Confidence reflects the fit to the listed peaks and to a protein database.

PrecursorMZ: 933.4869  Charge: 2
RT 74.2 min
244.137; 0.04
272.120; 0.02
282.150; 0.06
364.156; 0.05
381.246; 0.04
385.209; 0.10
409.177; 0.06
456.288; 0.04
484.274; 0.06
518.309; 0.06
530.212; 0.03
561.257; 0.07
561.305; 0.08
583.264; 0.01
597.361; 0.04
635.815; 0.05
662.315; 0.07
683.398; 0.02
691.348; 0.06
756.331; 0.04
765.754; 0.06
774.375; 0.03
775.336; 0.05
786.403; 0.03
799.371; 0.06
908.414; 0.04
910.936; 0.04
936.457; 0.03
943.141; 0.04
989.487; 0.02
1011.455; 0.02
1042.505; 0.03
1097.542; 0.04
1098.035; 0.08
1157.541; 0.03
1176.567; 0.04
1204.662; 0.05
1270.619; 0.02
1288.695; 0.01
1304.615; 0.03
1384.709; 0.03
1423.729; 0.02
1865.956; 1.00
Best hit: DGVIVLIDEIHTPDSSR, probability 0.90
Mods: none | Calculated monoisotopic mass: 1864.9531 Da | Precursor error: +3.3 ppm | Explained intensity: 54% | Bonds covered: 7 of 16 | From protein: Phosphoribosylaminoimidazole-succinocarboxamide synthase (purC, A0A1J7CH74) | Neutral mass: 1864.959 Da | Order taken from the database: D1-V3, I7-I10, P13-R17
Assignments:
y2-18 244.137
b3 272.120
b4 385.209
b5 484.274
y5 561.257
b6 597.361
y6 662.315
y7 799.371
b11 1204.662
parent 1865.956

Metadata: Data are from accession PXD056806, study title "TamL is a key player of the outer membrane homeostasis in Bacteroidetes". Origin (species): Flavobacterium johnsoniae. Sample details: medium: CYE medium. Proteins were proteolysed with trypsin. The spectra were recorded on timsTOF Pro.